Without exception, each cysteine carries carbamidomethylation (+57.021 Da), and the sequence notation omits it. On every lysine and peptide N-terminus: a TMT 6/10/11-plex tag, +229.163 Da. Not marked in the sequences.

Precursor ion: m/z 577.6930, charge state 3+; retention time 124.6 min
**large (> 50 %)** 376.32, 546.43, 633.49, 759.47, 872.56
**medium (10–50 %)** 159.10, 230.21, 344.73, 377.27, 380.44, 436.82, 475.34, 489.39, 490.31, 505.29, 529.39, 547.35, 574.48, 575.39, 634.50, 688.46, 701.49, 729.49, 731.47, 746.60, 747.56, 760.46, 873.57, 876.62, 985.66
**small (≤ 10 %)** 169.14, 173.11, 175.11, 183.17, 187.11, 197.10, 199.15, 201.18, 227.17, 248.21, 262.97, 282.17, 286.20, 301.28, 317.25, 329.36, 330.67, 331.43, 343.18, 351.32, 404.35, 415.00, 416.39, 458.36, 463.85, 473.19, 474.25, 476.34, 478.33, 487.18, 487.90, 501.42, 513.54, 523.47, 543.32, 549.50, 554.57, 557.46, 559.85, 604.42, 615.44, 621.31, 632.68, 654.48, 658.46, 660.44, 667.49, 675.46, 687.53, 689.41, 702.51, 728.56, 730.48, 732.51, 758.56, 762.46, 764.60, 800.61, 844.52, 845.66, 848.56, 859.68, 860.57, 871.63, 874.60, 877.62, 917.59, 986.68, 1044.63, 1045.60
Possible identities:
1. ACGGIALILSGLK	0.99
Molecular formula: C72[13C]8H141N17[15N]2O20S; Mass error: +2.4 ppm; Explained intensity: 62%; Protein: Tripeptidyl-peptidase 2 (TPP2, P29144); Taxon: Homo sapiens; Peptide ends: one end was not made by the enzyme; Order taken from the database: C2-G4
Fragment annotation: y1 at 376.32, y2 at 489.39, y3 at 546.43, y4 at 633.49, y5 at 746.60, y6 at 859.68, b1 at 301.28, b4 at 575.39, b5 at 688.46, b5++ at 344.73, b6 at 759.47, b6++ at 380.44, b7 at 872.56, b7++ at 436.82, b8 at 985.66, y3-NH3 at 529.39, y4-H2O at 615.44, y5-H2O at 728.56, y5-NH3 at 729.49, y1 isotope at 377.27, y3 isotope at 547.35, y4 isotope at 634.50, b5 isotope at 689.41, y5-NH3 isotope at 730.48, y5 isotope at 747.56, b6 isotope at 760.46, y6 isotope at 860.57, b7 isotope at 873.57, b8 isotope at 986.68

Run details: The sample was obtained from Homo sapiens. Protease: trypsin. Tandem mass spectra were obtained on Orbitrap Fusion by means of HCD fragmentation. Fragment m/z values are accurate only to about 0.5.